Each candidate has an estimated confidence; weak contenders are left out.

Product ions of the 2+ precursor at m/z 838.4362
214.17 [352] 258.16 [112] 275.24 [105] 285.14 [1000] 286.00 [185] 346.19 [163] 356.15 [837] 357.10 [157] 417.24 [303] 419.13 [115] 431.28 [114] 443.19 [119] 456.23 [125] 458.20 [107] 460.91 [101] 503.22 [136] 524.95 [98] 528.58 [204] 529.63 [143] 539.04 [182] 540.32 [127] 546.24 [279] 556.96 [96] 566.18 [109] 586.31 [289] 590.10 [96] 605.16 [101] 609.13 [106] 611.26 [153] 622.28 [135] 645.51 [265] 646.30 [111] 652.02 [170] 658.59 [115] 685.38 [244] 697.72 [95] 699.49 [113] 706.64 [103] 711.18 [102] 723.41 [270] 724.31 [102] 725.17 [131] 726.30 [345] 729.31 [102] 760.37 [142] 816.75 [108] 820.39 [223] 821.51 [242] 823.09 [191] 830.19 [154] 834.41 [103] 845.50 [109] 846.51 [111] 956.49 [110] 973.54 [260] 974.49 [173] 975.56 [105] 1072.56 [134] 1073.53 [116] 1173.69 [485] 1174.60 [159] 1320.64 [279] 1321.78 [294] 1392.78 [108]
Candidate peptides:
1. (carb)-GIAAFTVQEAVEAAQK [90%]
Modified residues: carbamylation on the N-terminus; Formula: C73H118N20O25; Calculated monoisotopic mass: 1674.8577 Da; Intensity explained: 48%; Cleavages seen: 11 of 15
Ions assigned: b2 (214.17), y2-NH3 (258.16), y2 (275.24), b3 (285.14), y3 (346.19), b4 (356.15), b4 isotope (357.10), y4 (417.24), b5 (503.22), y5 (546.24), b6-H2O (586.31), b7-H2O (685.38), y8 (845.50), y9-NH3 (956.49), y9 (973.54), y9 isotope (974.49), y10 (1072.56), y10 isotope (1073.53), y11 (1173.69), y11 isotope (1174.60), y12 (1320.64)

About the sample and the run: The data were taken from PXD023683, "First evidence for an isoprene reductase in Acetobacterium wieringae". Recorded for this sample: organism: enrichment culture (Acetobacterium wieringae and Comamonas sp.); material: cells; medium: H2/bicarbonate minimal medium; treatment: no isoprene; time: 10 days. For digestion, trypsin was used. MS/MS on Orbitrap Fusion Lumos, fragmentation by HCD. Fragment m/z values are accurate only to about 0.5.